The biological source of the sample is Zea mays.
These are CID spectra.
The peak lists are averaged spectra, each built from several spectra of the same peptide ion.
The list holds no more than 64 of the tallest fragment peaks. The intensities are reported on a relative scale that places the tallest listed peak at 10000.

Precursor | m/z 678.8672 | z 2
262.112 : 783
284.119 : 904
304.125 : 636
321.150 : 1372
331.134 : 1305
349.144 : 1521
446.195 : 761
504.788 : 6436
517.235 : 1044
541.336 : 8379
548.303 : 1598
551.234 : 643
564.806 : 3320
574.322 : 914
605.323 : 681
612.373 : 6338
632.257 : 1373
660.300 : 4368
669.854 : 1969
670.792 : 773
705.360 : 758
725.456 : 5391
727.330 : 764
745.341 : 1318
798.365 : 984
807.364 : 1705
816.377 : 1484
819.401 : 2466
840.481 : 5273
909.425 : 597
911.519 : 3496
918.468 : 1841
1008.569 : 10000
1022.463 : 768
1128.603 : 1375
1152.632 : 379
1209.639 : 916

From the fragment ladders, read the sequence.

In neutral form, the 2+ precursor at m/z 678.8672 has a mass of 1355.720 Da.

Here is the y series, read from the C-terminus and starting from water plus a proton (19.018):
y ion 541.336: +522.318 = a stretch of undetermined residues
y ion 612.373: +71.037 = A
y ion 725.456: +113.083 = L/I
y ion 840.481: +115.025 = D
y ion 911.519: +71.038 = A
y ion 1008.569: +97.050 = P
y ion 1209.639: +201.070 = perhaps N + S (order unknown)
Last y ion to MH+: 147.09 = F

Take a proton (1.007) as the start and read the b series from the N-terminus:
b ion 262.112: +261.105 = perhaps F + N (order unknown)
b ion 349.144: +87.032 = S
b ion 446.195: +97.051 = P
b ion 517.235: +71.040 = A
b ion 632.257: +115.022 = D
b ion 745.341: +113.084 = L/I
b ion 816.377: +71.036 = A
Gap from the last b ion to MH+ - H2O: 522.34 = a stretch of undetermined residues

Across the two ladders, b 262.112 to the complement of y 1209.639: 114.02 = a stretch of undetermined residues

That gives F[114.02]SPADLA[522.318]; these steps do not settle the rest. L = Leu or Ile.

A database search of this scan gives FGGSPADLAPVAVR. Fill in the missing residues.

GG accounts for the 114.02 gap (calc. 114.043).
PVAVR accounts for the 522.318 gap (calc. 522.328).
The whole peptide comes to 1355.720 Da, against 1355.720 measured.

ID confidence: very strong, 99%
Explained peaks: y(10) 1008.569, y(5) 541.336, y(10)²⁺ 504.788, y(6) 612.373, y(7) 725.456, y(8) 840.481, y(9) 911.519, parent-H2O²⁺ 669.854, y(11)²⁺ 548.303, b(4) 349.144, b(9) 816.377, b(7) 632.257, a(4) 321.150, b(8) 745.341, b(4)-H2O 331.134, b(6) 517.235, b(9)-H2O 798.365, y(13) 1209.639, internal PAD 284.119, b(3) 262.112, b(8)-H2O 727.330, b(5) 446.195, y(13)²⁺ 605.323